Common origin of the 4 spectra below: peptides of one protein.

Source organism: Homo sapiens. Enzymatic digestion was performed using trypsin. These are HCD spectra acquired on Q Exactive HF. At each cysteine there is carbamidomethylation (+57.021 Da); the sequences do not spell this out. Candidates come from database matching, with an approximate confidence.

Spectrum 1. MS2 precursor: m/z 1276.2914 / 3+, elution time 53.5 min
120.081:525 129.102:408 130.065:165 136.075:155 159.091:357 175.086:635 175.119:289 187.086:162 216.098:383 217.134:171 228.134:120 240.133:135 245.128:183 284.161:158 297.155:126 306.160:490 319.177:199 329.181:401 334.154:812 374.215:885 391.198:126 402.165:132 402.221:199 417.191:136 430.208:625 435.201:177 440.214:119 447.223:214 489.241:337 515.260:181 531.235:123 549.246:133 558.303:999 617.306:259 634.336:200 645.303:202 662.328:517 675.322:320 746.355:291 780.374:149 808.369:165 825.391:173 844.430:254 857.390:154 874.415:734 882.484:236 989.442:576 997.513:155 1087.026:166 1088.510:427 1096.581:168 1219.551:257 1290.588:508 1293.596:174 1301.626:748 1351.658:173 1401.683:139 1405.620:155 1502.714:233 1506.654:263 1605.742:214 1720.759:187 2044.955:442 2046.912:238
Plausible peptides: {"FWTNLYSLTVPFGQKPNIDVTDAMVDQAWDAQR": "99%"}
Explained peaks: 175.119 = y(1), 374.215 = y(3), 489.241 = y(4), 245.128 = y(4)²⁺, 675.322 = y(5), 746.355 = y(6), 874.415 = y(7), 989.442 = y(8), 1088.510 = y(9), 1219.551 = y(10), 1290.588 = y(11), 1405.620 = y(12), 1506.654 = y(13), 1605.742 = y(14), 1720.759 = y(15), 2044.955 = y(18), 1087.026 = y(19)²⁺, 1301.626 = y(23)²⁺, 1401.683 = y(25)²⁺, 334.154 = b(2), 435.201 = b(3), 549.246 = b(4), 662.328 = b(5), 825.391 = b(6), 997.513 = b(17)²⁺, 857.390 = y(7)-NH3, 417.191 = b(3)-H2O, 531.235 = b(4)-H2O, 645.303 = b(5)-NH3, 808.369 = b(6)-NH3, 306.160 = a(2), 634.336 = a(5), 216.098 = int TN, 228.134 = int NL, 329.181 = int TNL, 391.198 = int NLY, 430.208 = int PFGQ, 440.214 = int PNID, 515.260 = int WTNL, 558.303 = int PFGQK, 120.081 = Imm-F, 136.075 = Imm-Y, 159.091 = Imm-W

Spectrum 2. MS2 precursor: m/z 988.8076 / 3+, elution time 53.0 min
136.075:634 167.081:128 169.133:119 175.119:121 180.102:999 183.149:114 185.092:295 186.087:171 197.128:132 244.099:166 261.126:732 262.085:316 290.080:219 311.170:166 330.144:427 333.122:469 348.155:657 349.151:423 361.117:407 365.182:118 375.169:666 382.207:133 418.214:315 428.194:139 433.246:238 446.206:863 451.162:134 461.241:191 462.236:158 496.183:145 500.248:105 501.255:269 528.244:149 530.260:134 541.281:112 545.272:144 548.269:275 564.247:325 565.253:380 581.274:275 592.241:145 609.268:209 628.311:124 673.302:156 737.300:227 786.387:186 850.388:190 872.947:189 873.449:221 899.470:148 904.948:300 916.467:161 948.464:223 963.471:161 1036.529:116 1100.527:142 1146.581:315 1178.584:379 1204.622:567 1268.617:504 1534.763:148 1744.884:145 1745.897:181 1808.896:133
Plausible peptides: {"LM(+15.99)NAYPSYISPIGCLPAHLLGDM(+15.99)WGR": "99%"}
Explained peaks: 175.119 = y(1), 565.253 = y(4), 737.300 = y(6), 850.388 = y(7), 963.471 = y(8), 1100.527 = y(9), 1268.617 = y(11), 1808.896 = y(16), 904.948 = y(16)²⁺, 948.464 = y(17)²⁺, 1178.584 = y(21)²⁺, 261.126 = b(2), 375.169 = b(3), 446.206 = b(4), 609.268 = b(5), 501.255 = y(4)-CH4SO, 673.302 = y(6)-CH4SO, 786.387 = y(7)-CH4SO, 899.470 = y(8)-CH4SO, 1036.529 = y(9)-CH4SO, 1204.622 = y(11)-CH4SO, 1534.763 = y(14)-CH4SO, 1744.884 = y(16)-CH4SO, 872.947 = y(16)-CH4SO²⁺, 916.467 = y(17)-CH4SO²⁺, 1146.581 = y(21)-CH4SO²⁺, 197.128 = b(2)-CH4SO, 311.170 = b(3)-CH4SO, 382.207 = b(4)-CH4SO, 428.194 = b(4)-H2O, 545.272 = b(5)-CH4SO, 592.241 = b(5)-NH3, 418.214 = a(4), 581.274 = a(5), 330.144 = int YPS-H2O, 333.122 = int M(+15.99)NA, 348.155 = int YPS, 349.151 = int NAY, 461.241 = int PSYI, 496.183 = int M(+15.99)NAY, 541.281 = int PIGCL, 548.269 = int PSYIS, 136.075 = Imm-Y, 873.449 = y(16)-CH4SO²⁺+i, 1745.897 = y(16)-CH4SO+i

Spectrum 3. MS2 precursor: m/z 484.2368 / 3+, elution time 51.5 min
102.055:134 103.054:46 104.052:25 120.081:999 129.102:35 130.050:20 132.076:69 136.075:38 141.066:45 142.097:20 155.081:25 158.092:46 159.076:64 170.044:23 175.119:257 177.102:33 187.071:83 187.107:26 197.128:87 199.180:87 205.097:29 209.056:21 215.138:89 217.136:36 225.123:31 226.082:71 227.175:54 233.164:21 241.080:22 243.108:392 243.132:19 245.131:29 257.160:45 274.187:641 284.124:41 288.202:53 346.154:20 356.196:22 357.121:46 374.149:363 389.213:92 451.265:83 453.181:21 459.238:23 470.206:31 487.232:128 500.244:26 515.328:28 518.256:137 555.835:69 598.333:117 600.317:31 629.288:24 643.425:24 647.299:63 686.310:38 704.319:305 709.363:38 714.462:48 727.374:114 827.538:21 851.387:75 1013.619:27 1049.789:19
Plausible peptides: {"NQMILFGEEDVR": "99%"}
Explained peaks: 175.119 = y(1), 274.187 = y(2), 389.213 = y(3), 518.256 = y(4), 647.299 = y(5), 704.319 = y(6), 851.387 = y(7), 243.108 = b(2), 374.149 = b(3), 487.232 = b(4), 600.317 = b(5), 158.092 = y(1)-NH3, 257.160 = y(2)-NH3, 500.244 = y(4)-H2O, 629.288 = y(5)-H2O, 686.310 = y(6)-H2O, 226.082 = b(2)-NH3, 357.121 = b(3)-NH3, 470.206 = b(4)-NH3, 346.154 = a(3), 459.238 = a(4), 159.076 = int GE-CO, 177.102 = int FG-CO, 187.071 = int GE, 199.180 = int IL-CO, 205.097 = int FG, 217.136 = int MI-CO, 227.175 = int IL, 245.131 = int MI, 102.055 = Imm-E, 104.052 = Imm-M, 120.081 = Imm-F

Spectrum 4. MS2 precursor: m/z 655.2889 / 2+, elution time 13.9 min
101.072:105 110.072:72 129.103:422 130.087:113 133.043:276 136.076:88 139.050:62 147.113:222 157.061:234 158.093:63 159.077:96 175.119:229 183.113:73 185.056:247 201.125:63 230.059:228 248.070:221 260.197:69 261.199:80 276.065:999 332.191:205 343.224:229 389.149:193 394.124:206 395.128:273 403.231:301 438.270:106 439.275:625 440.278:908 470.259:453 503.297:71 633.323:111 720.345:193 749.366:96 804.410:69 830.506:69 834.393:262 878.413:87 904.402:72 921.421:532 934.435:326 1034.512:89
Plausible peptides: {"CDISNSTEAGQK": "99%"}
Explained peaks: 147.113 = y(1), 332.191 = y(3), 403.231 = y(4), 633.323 = y(6), 720.345 = y(7), 834.393 = y(8), 921.421 = y(9), 1034.512 = y(10), 276.065 = b(2), 389.149 = b(3), 129.103 = y(1)-H2O, 130.087 = y(1)-NH3, 904.402 = y(9)-NH3, 133.043 = a(1), 248.070 = a(2), 183.113 = int IS-H2O, 201.125 = int IS, 101.072 = Imm-Q

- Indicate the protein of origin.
  Angiotensin-converting enzyme 2 (ACE2, Q9BYF1).

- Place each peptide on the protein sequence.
  LMNAYPSYISPIGCLPAHLLGDMWGR (248-273), FWTNLYSLTVPFGQKPNIDVTDAMVDQAWDAQR (274-306), CDISNSTEAGQK (542-553), NQMILFGEEDVR (660-671).

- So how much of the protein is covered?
  Residue count: 83 covered of 805 total (10%).